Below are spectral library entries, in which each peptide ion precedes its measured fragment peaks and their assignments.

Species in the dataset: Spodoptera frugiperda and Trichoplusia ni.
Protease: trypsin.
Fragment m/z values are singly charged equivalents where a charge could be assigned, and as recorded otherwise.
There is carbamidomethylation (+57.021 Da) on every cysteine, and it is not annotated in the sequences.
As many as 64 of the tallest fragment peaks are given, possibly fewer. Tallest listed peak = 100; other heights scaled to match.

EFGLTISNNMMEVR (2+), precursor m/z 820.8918
110.07/12.3
120.08/38.0 <imm. F>
129.10/15.6
130.06/8.9
130.09/7.7
136.08/33.8
143.12/13.1 <internal GL-CO>
147.11/12.4
159.09/6.4
169.13/8.7
171.11/6.5 <internal GL>
175.12/39.6 <y1>
185.06/5.6
187.14/18.4 <internal LT-CO>
197.13/10.4 <internal LT-H2O>
201.12/52.0 <internal IS>
213.09/6.1
215.14/14.2 <internal LT>
229.12/47.8 <internal EV>
230.08/8.5
231.11/16.0
237.12/7.0
243.13/5.8
249.12/30.4 <a2>
249.16/7.0
254.15/17.3 <internal GLT-H2O>
259.11/51.4 <b2-H2O>
272.16/13.2 <internal GLT>
274.19/26.3 <y2>
276.06/16.5
277.12/11.7 <b2>
288.13/17.0
316.13/10.9 <b3-H2O>
334.14/23.8 <b3>
342.20/7.6
389.15/6.1
401.22/11.7
403.23/5.7 <y3>
430.14/5.9
448.15/15.6
512.25/16.7
530.26/19.5 <b5-H2O>
534.27/8.3 <y4>
561.23/6.7
578.29/6.8
665.31/8.2 <y5>
736.40/12.3
779.35/7.2 <y6>
800.40/11.0
864.43/13.4
893.39/18.8 <y7>
956.48/23.4
963.41/7.5
980.43/100.0 <y8>
1020.47/8.8
1049.51/11.0
1051.50/7.2
1071.51/22.2
1093.51/53.7 <y9>
1121.54/16.9
1135.50/9.3
1194.56/67.3 <y10>
1234.57/18.3
1364.67/18.4 <y12>
Certainty: 0.99

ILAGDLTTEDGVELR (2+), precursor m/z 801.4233
110.07/15.9
120.08/14.5
129.07/4.4 <internal AG>
129.10/17.3
130.09/9.5
136.08/19.7
147.11/15.2
157.13/5.6 <internal LA-CO>
158.09/4.0 <y1-NH3>
171.11/9.3
175.12/32.6 <y1>
183.11/4.3
183.15/5.2
185.09/6.5
185.13/10.9 <internal LA>
187.14/5.0 <internal LT-CO>
197.13/5.5 <internal LT-H2O>
198.09/6.3
199.18/100.0 <a2>
201.12/13.9 <internal DL-CO>
211.14/4.7
215.14/6.1 <internal LT>
216.10/4.3
226.08/8.2
227.18/72.6 <b2>
229.12/9.3 <internal DL>
242.15/5.4 <internal LAG>
244.09/32.0 <internal AGD>
249.13/5.3
271.17/6.2 <y2-NH3>
277.12/5.0
286.14/6.9 <internal GDL>
288.20/33.9 <y2>
298.21/6.5 <b3>
327.13/5.0
329.18/12.3
331.23/5.2
355.13/4.5
357.18/21.2 <internal LAGD>
399.22/5.3 <internal GVEL>
417.25/9.5 <y3>
424.26/4.7
425.24/4.8
440.21/5.6
442.27/6.0 <a5>
470.26/13.5 <b5>
521.20/4.1
573.34/69.6 <y5>
688.36/23.2 <y6>
817.40/19.9 <y7>
843.50/4.2
914.54/8.4
918.45/47.4 <y8>
975.48/3.8
1001.49/5.7 <y9-H2O>
1019.50/79.1 <y9>
1132.58/37.5 <y10>
1247.61/15.6 <y11>
1286.64/4.0
1295.74/4.2
1304.64/38.1 <y12>
1357.68/5.8
1375.67/74.2 <y13>
2165.07/8.1
Certainty: 0.99

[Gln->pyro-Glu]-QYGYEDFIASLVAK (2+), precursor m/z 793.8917
119.05/2.7
120.08/7.0 <imm. F>
129.10/6.2 <y1-H2O>
130.09/3.2 <y1-NH3>
136.08/100.0 <imm. Y>
147.11/8.4 <y1>
193.10/28.5 <internal YG-CO>
200.14/2.4 <y2-H2O>
201.12/2.4 <y2-NH3>
218.15/16.0 <y2>
221.09/7.8 <internal YG>
233.16/1.4
235.11/1.0 <internal DF-CO>
245.08/2.6 <internal ED>
247.11/2.9 <a2>
254.15/5.7 <internal IAS-H2O>
263.10/2.4 <internal DF>
265.12/1.8 <internal YE-CO>
272.16/4.0 <internal IAS>
275.10/9.3 <b2>
293.11/5.9 <internal YE>
300.19/2.6 <y3-NH3>
304.13/2.1 <a3>
317.22/10.9 <y3>
332.12/2.7 <b3>
343.23/1.6
350.13/4.2 <internal GYE>
353.22/1.2
367.23/1.4
371.23/4.5 <internal ASLV>
376.19/2.9 <internal DFI>
385.25/1.2 <internal IASL>
390.13/1.7 <internal YED-H2O>
392.14/2.9 <internal EDF>
408.14/4.7 <internal YED>
430.30/5.4 <y4>
442.27/1.8
447.15/1.7
447.22/2.1 <internal DFIA>
459.22/1.5
465.16/3.3 <internal GYED>
467.19/17.2 <a4>
484.31/1.1
487.22/1.5
495.19/10.5 <b4>
516.24/2.8
517.33/9.9 <y5>
534.26/2.2
558.28/1.0
574.25/1.4
582.42/1.1
588.37/18.6 <y6>
624.23/4.1 <b5>
629.33/3.5
645.28/2.1
701.46/9.3 <y7>
721.24/2.0 <b6-H2O>
739.26/5.7 <b6>
758.37/1.5
848.52/7.6 <y8>
886.32/1.1 <b7>
963.55/10.9 <y9>
1074.58/2.9 <y10-H2O>
1092.59/8.2 <y10>
Certainty: 0.99

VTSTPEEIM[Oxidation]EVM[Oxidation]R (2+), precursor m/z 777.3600
110.07/6.2
112.05/5.9
116.07/2.7
120.08/4.4
128.11/14.5
129.10/7.3
136.06/7.0
136.08/3.9
143.08/6.8
147.11/4.8
152.06/5.8
155.12/3.2
161.09/6.9
171.08/14.7
173.13/31.9 <a2>
175.12/17.9 <y1>
183.11/12.2 <b2-H2O>
189.09/4.5
199.11/12.3
201.12/41.4 <b2>
227.10/17.6
252.13/16.9
254.11/2.8
257.15/5.3
270.14/19.6 <b3-H2O>
272.12/5.1
322.16/3.6 <y2>
326.17/6.2
353.18/4.5
356.15/17.6 <internal PEE>
357.22/3.4 <y3-CH4SO>
371.19/14.0 <b4-H2O>
421.22/4.9 <y3>
469.23/5.3 <internal PEEI>
486.27/2.9 <y4-CH4SO>
508.20/2.6
550.27/5.0 <y4>
562.28/3.6
569.30/3.9
593.30/4.2
633.30/14.3 <y5-CH4SO>
682.39/4.2
697.30/11.0 <y5>
746.39/11.4 <y6-CH4SO>
810.38/6.5 <y6>
811.43/6.7
875.43/14.9 <y7-CH4SO>
939.43/8.3 <y7>
940.45/7.5
961.47/4.1
1004.47/11.6 <y8-CH4SO>
1037.53/58.5
1068.47/9.2 <y8>
1083.52/8.5
1101.52/100.0 <y9-CH4SO>
1138.57/3.6
1147.52/3.3 <y9-H2O>
1165.52/69.0 <y9>
1202.57/6.3 <y10-CH4SO>
1225.61/10.8
1253.59/2.7
1289.61/12.2 <y11-CH4SO>
1353.61/3.3 <y11>
1553.76/25.2
Certainty: 0.99

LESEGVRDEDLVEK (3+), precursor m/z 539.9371
124.11/5.9
129.10/71.5 <y1-H2O>
130.09/58.7 <y1-NH3>
133.04/11.6
136.08/37.0
141.10/7.7
147.11/80.0 <y1>
152.11/6.2
154.10/5.7
169.13/40.6
175.12/6.9
182.09/14.6
183.15/24.6
189.09/7.0
197.13/15.1
201.12/7.6
211.14/7.6
215.14/100.0 <a2>
217.08/7.2
218.15/20.1
233.13/56.9
240.13/20.8
243.13/32.2 <b2>
258.15/72.4 <y2-H2O>
261.13/12.0
276.16/43.6 <y2>
312.15/7.6 <b3-H2O>
324.10/11.4
348.12/6.7
375.22/12.3 <y3>
381.21/20.3
402.17/7.5
424.22/7.5
439.13/15.4
488.31/15.2 <y4>
495.18/7.5
562.19/5.5
667.23/8.3
672.30/8.5
704.31/21.4
773.34/5.6
780.31/5.5
819.33/36.7
867.34/35.1
888.37/64.7
932.42/9.3
942.40/39.8
973.46/8.8
980.42/9.6
999.40/10.7
1001.45/46.5
1013.48/5.9
1015.45/11.6
1017.41/31.6
1072.53/18.6
1100.52/28.3
1130.49/23.0 <b10>
1159.59/17.2 <y10>
1201.57/17.5
1229.56/32.2
1358.61/9.5
1375.67/54.0 <y12>
1486.70/12.0 <y13-H2O>
1504.71/27.3 <y13>
Certainty: 0.99